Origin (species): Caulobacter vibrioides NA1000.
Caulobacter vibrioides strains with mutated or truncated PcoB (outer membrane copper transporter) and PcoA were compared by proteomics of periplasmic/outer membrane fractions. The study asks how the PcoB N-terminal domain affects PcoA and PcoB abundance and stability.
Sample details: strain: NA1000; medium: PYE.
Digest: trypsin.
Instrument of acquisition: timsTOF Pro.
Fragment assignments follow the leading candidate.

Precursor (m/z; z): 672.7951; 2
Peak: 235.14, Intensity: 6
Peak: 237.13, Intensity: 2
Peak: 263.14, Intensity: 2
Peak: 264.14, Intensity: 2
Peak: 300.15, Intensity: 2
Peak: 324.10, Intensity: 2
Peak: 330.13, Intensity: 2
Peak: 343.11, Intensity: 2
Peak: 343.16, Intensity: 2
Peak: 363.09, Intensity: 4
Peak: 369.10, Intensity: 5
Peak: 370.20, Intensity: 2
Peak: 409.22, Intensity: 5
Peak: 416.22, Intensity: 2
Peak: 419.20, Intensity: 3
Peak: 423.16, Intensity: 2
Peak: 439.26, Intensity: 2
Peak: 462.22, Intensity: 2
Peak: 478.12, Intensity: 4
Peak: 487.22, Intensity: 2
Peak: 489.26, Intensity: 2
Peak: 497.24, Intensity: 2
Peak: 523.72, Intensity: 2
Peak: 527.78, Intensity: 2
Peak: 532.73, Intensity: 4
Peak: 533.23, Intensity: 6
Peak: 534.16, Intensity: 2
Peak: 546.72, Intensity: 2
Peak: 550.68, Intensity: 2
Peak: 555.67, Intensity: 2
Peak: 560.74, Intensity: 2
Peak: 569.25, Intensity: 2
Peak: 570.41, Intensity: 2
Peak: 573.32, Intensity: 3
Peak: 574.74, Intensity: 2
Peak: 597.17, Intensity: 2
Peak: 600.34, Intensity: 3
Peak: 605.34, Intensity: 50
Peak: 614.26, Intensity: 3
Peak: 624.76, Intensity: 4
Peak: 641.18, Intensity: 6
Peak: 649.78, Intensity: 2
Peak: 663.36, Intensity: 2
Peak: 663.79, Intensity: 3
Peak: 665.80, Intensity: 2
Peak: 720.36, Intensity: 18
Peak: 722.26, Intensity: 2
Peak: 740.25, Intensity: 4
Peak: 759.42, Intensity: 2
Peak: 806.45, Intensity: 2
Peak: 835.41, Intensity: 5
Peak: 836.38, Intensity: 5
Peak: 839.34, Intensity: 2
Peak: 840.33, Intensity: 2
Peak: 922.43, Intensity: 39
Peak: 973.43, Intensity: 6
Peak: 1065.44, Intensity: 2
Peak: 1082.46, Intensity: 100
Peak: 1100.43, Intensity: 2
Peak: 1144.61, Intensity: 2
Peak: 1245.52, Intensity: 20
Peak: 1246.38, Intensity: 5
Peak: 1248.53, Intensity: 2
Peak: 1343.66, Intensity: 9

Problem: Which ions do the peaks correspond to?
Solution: 409.22: y3, 605.34: y5, 720.36: y6, 835.41: y7, 922.43: y8, 1082.46: y9, 1245.52: y10, 263.14: b2, 740.25: b6, 1065.44: y9-NH3, 532.73: y9-H2O^2+, 533.23: y9-NH3^2+, 614.26: y10-H2O^2+, 235.14: a2, 663.79: prec-H2O^2+, 324.10: YC[Carbamidomethyl] internal, 363.09: C[Carbamidomethyl]SD internal

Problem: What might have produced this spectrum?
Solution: VYC[Carbamidomethyl]SDDPVYAR
ID confidence: confident

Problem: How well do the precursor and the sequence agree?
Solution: Error in ppm: -4.4 (calculated m/z 672.7981).